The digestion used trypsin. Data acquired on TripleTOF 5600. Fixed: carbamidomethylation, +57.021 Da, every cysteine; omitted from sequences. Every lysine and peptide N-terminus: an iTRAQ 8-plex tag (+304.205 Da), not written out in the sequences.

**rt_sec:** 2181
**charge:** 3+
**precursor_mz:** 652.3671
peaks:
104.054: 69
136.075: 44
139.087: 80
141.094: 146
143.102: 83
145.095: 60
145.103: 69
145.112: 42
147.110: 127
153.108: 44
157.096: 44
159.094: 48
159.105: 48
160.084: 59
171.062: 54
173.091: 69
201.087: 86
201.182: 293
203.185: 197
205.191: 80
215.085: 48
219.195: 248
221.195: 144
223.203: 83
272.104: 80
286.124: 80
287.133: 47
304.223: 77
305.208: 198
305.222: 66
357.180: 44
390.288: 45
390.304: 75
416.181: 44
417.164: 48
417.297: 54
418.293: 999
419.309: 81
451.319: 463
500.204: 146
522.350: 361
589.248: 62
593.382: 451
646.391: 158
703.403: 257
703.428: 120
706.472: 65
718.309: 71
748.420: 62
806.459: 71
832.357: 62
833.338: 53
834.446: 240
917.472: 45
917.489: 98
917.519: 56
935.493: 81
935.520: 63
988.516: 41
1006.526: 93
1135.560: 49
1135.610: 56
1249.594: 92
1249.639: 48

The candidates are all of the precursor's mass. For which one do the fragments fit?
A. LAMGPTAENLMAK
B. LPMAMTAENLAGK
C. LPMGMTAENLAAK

C.

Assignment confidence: confident, 99%
Fragment assignments:
  418.29 b1+
  451.32 y1+
  593.38 y3+
  522.35 y2+
  703.40 b4+
  834.45 b5+
  305.21 intact tag
  646.39 b3+
  917.49 b6-H2O+
  1006.53 b7+
  1249.59 b9+
  201.09 AE internal
  935.49 b6+
  390.30 a1+
  104.05 imm M
  173.09 TA internal
  706.47 y4+
  145.10 TA-CO internal
  1135.56 b8+
  988.52 b7-H2O+